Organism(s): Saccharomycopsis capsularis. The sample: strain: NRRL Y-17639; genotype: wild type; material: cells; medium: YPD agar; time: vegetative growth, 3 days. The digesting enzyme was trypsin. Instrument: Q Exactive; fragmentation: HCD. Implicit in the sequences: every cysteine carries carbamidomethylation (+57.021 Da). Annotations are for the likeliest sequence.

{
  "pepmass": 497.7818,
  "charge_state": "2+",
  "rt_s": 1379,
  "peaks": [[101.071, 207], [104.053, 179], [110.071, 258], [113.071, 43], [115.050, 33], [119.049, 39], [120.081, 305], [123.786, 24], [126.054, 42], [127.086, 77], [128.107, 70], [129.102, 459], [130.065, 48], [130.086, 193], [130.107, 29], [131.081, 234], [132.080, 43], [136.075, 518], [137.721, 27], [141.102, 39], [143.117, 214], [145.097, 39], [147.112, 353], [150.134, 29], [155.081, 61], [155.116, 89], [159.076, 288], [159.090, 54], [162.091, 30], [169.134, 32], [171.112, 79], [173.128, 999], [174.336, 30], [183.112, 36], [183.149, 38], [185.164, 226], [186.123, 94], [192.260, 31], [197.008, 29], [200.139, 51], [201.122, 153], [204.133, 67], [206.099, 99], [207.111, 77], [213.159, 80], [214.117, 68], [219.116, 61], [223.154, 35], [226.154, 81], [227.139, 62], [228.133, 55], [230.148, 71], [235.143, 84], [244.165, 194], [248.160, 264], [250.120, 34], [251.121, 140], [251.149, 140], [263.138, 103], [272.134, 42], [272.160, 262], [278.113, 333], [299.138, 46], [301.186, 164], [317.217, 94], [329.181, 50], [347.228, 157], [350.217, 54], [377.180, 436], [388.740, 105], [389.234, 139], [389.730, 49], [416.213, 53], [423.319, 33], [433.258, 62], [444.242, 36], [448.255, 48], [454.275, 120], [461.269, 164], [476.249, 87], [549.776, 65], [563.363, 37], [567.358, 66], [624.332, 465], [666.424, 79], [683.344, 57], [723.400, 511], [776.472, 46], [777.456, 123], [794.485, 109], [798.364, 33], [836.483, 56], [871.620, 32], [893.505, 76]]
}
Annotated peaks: 147.112 (y1), 248.160 (y2), 347.228 (y3), 461.269 (y4), 624.332 (y5), 723.400 (y6), 836.483 (y7), 893.505 (y8), 159.076 (b2), 272.160 (b3), 129.102 (y1-H2O), 130.086 (y1-NH3), 230.148 (y2-H2O), 444.242 (y4-NH3), 131.081 (a2), 244.165 (a3), 377.180 (int VYN), 476.249 (int VYNV), 136.075 (Imm-Y), 130.107 (y1-H2O 13C)
Possible identities:
1) TGIVYNVTK, near certain, 99%
Theoretical neutral mass: 993.5495 Da
Error: -0.5 ppm
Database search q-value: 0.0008
Neutral mass: 993.549 Da
Residues the ladder does not order: none